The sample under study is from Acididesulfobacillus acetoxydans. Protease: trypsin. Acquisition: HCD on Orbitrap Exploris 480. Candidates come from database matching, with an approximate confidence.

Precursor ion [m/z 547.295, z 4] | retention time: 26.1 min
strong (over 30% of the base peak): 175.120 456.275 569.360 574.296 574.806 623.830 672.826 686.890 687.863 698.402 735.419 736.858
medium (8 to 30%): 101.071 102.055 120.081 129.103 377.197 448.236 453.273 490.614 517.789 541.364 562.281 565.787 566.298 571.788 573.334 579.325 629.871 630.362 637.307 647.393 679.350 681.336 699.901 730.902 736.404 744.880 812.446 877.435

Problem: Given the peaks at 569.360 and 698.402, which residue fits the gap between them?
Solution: The two peaks differ by 129.042; this matches glutamate (E), residue mass 129.043.

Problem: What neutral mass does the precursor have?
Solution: 2185.151 Da [(m/z − 1.00728) × 4].

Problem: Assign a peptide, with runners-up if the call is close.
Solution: RWLLENQVNRPAFNAMAR
Probability: 0.99

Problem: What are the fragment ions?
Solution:
immonium Q	101.07
immonium E	102.06
immonium F	120.08
y1	175.12
y3	377.20
y4	448.24
b3	456.28
a4	541.36
y5	562.28
y10-NH3 2+	565.79
b4	569.36
y10 2+	574.30
y11 2+	623.83
y12-NH3 2+	679.35
y12 2+	687.86
b5	698.40
b12-NH3 2+	730.90
y13 2+	744.88
b6	812.45
y8	877.44